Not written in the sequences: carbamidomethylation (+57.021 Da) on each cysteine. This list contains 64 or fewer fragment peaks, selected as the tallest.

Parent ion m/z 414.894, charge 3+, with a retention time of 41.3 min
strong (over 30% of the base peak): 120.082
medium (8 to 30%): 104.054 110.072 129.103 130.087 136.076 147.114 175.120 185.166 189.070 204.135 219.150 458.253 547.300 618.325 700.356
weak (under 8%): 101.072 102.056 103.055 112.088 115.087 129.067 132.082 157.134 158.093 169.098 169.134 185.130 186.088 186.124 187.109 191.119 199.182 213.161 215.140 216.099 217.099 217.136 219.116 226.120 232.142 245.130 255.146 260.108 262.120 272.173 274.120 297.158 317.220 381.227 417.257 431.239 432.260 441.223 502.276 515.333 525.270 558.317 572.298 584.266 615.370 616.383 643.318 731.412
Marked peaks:
147.114,y1 +K
204.135,y2 +G
317.220,y3 +L
572.298,y10++
129.103,y1-H2O
130.087,y1-NH3
186.124,y2-H2O
187.109,y2-NH3
219.150,a2
110.072,imm. H
120.082,imm. F
Top candidate: VFNNNSHILGK [highly likely, 90%]
Modified residues: none
Cleavages seen: 4 of 10
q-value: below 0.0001
Protein match: Nuclear pore protein (CAALFM_C201220WA, A0A1D8PGB0)
Species: Candida albicans
Order taken from the database: F2-I8

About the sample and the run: Species: Candida albicans. Experimental condition: material: isolated mitochondria; extract: FASP trypsin digest. The peptides come from proteins digested with trypsin. For these measurements the instrument was LTQ Orbitrap Elite and fragmentation was done by HCD.